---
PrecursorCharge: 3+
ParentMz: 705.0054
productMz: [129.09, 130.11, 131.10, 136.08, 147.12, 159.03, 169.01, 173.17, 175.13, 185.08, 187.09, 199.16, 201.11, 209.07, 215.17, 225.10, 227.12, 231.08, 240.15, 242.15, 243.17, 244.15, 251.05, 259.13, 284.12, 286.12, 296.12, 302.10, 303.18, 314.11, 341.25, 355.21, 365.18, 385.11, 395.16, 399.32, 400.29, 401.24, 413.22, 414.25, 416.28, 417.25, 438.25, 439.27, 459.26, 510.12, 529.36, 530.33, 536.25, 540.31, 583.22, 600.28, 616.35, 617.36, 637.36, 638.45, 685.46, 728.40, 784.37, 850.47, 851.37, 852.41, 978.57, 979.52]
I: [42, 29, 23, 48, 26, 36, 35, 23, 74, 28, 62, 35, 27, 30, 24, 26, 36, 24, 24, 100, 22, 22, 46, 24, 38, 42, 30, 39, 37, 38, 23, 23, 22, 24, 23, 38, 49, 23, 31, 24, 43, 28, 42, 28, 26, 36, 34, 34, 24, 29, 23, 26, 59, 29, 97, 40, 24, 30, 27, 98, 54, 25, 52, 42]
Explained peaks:
m/z 175.13: y1
m/z 225.10: b2-NH3
m/z 242.15: b2
m/z 303.18: y2
m/z 355.21: b3
m/z 416.28: y3
m/z 438.25: b4-H3PO4
m/z 529.36: y4
m/z 536.25: b4
m/z 583.22: b11-H3PO4^2+ or y10^2+
m/z 616.35: y5
m/z 617.36: y5 M+1
m/z 685.46: y6-H2O
m/z 850.47: y7
m/z 851.37: y7 M+1
m/z 978.57: y8
Candidate: LQIT[+79.9663]PDSNGEQFSSLIQR
Conf.: 0.75
Not ruled out: LQITPDS[+79.9663]NGEQFSSLIQR (0.20)
Positional isomers that this scan does not fully resolve.
Precursor neutral mass: 2111.994 Da

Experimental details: Sample source (organism): Mus musculus. Recorded on Orbitrap Fusion Lumos. Fragment masses are of low resolution, good to about 0.5 m/z.